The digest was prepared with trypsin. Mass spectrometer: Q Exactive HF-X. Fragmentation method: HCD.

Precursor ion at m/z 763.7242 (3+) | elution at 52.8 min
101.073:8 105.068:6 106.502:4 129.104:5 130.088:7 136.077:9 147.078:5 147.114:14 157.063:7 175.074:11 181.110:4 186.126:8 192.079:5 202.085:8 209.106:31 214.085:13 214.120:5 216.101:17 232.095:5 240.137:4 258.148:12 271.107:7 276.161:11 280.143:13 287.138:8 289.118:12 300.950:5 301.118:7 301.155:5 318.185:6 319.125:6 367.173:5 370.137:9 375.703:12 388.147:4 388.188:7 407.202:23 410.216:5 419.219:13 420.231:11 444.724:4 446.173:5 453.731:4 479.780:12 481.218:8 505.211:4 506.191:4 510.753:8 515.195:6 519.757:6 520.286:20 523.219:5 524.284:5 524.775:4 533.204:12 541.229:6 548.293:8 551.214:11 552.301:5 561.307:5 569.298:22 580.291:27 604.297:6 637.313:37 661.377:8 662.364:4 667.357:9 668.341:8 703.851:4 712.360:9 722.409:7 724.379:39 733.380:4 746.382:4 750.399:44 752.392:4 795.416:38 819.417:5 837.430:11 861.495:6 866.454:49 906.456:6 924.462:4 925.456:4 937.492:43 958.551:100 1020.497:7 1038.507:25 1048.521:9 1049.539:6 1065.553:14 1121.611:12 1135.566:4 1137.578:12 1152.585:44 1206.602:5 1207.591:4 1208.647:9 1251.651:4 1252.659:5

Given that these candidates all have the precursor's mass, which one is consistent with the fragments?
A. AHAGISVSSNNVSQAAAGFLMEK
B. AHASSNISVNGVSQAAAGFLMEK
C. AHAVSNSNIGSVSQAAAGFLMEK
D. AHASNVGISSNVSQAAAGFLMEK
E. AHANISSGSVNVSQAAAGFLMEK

D, AHASNVGISSNVSQAAAGFLMEK. b and y ion matches: 19 for A, 19 for B, 19 for C, 27 for D and 19 for E.

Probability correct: 99%
Marked peaks: 147.114 = y1, 276.161 = y2, 407.202 = y3, 520.286 = y4, 667.357 = y5, 724.379 = y6, 795.416 = y7, 866.454 = y8, 937.492 = y9, 1065.553 = y10, 1152.585 = y11, 1251.651 = y12, 209.106 = b2, 280.143 = b3, 367.173 = b4, 481.218 = b5, 580.291 = b6, 637.313 = b7, 750.399 = b8, 375.703 = b8++, 837.430 = b9, 419.219 = b9++, 924.462 = b10, 1038.507 = b11, 519.757 = b11++, 1137.578 = b12, 569.298 = b12++, 712.360 = b15++, 129.104 = y1-H2O, 130.088 = y1-NH3, 258.148 = y2-H2O, 1048.521 = y10-NH3, 1135.566 = y11-NH3, 819.417 = b9-H2O, 410.216 = b9-H2O++, 906.456 = b10-H2O, 453.731 = b10-H2O++, 1020.497 = b11-H2O, 510.753 = b11-H2O++, 1206.602 = b13-H2O, 1207.591 = b13-NH3, 604.297 = b13-NH3++, 703.851 = b15-NH3++, 181.110 = a2, 147.078 = int SS-CO, 157.063 = int SS-H2O, 175.074 = int SS, 186.126 = int NV-CO, 202.085 = int SN, 214.120 = int NV, 216.101 = int SQ, 271.107 = int SSN-H2O, 287.138 = int SQA, 289.118 = int SSN, 301.155 = int SNV, 318.185 = int GFL, 388.188 = int SSNV, 101.073 = Q immonium, 1252.659 = y12 M+1